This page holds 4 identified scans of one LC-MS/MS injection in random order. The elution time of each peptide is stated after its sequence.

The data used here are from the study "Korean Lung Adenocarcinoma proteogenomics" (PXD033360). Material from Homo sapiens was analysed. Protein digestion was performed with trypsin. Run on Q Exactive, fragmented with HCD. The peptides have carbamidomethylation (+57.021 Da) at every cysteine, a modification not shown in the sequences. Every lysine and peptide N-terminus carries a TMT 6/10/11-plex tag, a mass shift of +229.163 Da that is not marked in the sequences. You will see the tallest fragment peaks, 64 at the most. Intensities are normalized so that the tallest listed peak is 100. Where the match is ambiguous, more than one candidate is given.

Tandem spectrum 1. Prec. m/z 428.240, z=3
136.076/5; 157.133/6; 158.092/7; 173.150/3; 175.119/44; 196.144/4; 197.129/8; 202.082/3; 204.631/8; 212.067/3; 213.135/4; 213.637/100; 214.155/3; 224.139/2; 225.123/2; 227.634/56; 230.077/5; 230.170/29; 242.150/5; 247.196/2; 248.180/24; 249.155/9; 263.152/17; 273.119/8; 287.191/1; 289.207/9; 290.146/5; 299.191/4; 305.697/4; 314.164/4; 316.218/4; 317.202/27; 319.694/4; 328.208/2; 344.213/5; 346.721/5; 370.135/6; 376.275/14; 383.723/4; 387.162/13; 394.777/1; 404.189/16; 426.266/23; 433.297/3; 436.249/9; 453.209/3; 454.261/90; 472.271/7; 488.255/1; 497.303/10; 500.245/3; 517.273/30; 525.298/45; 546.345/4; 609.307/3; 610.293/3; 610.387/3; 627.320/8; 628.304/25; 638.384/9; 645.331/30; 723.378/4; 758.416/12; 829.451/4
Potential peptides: {"SHALQLNN[Deamidated]R": "confident, 99%"}
Fragment matches:
b2	454.261
b2++	227.634
b3	525.298
y1	175.119
y5	645.331
y4	517.273
tag ion	230.170
b1	317.202
y5-NH3	628.304
a2	426.266
b3++	263.152
y3	404.189
y3-NH3	387.162
y6	758.416
a3	497.303
a1	289.207
b2-H2O	436.249
b4	638.384
y2-NH3	273.119
y1-NH3	158.092
int. LQ	242.150
int. NN[Deamidated]	230.077
y2	290.146
b5++	383.723
b4++	319.694
y7	829.451
y4-NH3	500.245
int. LQ-CO	214.155
a4	610.387
int. NN[Deamidated]-CO	202.082
Elution time: 77.9 minutes

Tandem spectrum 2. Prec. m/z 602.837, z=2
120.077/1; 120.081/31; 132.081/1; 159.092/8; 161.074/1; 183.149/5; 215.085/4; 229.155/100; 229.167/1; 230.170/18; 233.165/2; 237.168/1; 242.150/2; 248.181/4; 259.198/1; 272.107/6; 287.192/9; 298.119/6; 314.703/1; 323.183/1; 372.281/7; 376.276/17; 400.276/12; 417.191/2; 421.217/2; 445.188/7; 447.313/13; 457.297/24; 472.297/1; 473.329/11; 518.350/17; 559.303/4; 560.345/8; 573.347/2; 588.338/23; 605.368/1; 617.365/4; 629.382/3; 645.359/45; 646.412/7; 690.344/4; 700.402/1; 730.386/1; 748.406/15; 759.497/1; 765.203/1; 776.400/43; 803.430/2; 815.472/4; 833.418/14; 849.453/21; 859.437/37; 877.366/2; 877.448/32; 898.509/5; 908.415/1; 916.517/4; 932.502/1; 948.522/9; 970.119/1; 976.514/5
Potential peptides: {"GIGMGMTVPI": "confident, 99%"}
Fragment matches:
y2	229.155
b5	645.359
b6	776.400
b7-H2O	859.437
b7	877.448
b3	457.297
b4	588.338
a7	849.453
tag ion	230.170
a6	748.406
b2	400.276
a8	948.522
b1	287.192
a4	560.345
a2	372.281
b8	976.514
a5	617.365
a1	259.198
Elution time: 167.7 minutes

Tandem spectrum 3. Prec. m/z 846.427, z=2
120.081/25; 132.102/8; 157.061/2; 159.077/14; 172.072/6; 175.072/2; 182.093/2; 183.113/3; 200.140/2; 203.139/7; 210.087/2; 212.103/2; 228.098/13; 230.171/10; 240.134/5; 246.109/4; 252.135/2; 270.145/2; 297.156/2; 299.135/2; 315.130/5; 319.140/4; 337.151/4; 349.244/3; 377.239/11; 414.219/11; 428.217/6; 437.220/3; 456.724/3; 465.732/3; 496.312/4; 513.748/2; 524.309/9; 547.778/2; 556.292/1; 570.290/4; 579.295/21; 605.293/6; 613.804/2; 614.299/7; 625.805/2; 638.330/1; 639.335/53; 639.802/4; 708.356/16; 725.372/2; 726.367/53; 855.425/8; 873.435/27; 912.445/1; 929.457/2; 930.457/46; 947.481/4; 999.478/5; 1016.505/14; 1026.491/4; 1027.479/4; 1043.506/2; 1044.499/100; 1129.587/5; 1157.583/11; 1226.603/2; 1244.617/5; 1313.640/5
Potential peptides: {"FFDSFGNLSSASAI": "confident, 99%"}
Fragment matches:
b7	1044.499
b3	639.335
b4	726.367
b6	930.457
b5	873.435
F immonium	120.081
b4-H2O	708.356
int. SA	159.077
a7	1016.505
int. SSA-H2O	228.098
b8	1157.583
b1	377.239
tag ion	230.171
b2	524.309
b5-H2O	855.425
y1	132.102
y2	203.139
int. GN	172.072
b10-H2O	1313.640
b9	1244.617
a8	1129.587
int. FGN	319.140
b7-H2O	1026.491
a2	496.312
b7-NH3	1027.479
int. SSA	246.109
a1	349.244
int. SS	175.072
int. SS-H2O	157.061
b9-H2O	1226.603
b6-H2O	912.445
Elution time: 175.4 minutes

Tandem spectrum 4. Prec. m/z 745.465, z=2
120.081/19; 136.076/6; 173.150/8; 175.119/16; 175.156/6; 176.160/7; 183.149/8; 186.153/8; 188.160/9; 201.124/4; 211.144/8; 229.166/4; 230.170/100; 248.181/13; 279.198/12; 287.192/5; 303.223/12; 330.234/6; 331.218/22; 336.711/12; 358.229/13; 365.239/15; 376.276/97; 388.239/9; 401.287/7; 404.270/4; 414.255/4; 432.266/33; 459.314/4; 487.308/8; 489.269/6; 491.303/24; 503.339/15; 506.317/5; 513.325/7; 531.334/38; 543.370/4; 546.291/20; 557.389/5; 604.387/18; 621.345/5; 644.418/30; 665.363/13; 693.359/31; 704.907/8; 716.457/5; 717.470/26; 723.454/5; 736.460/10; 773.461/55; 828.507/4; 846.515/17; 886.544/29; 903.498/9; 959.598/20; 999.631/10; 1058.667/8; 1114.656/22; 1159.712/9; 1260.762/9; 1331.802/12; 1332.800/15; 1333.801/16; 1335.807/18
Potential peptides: {"TTVLELLDK": "confident, 99%"}
Fragment matches:
tag ion	230.170
y1	376.276
b5	773.461
b3	531.334
b2	432.266
b4	644.418
b6	886.544
y4	717.470
y2	491.303
b1	331.218
b8	1114.656
y6	959.598
y3	604.387
y5	846.515
a3	503.339
a1	303.223
b7	999.631
prec-H2O++	736.460
y8	1159.712
y7	1058.667
b3-H2O	513.325
y5-H2O	828.507
int. TV	201.124
b2-H2O	414.255
a2	404.270
Elution time: 161.9 minutes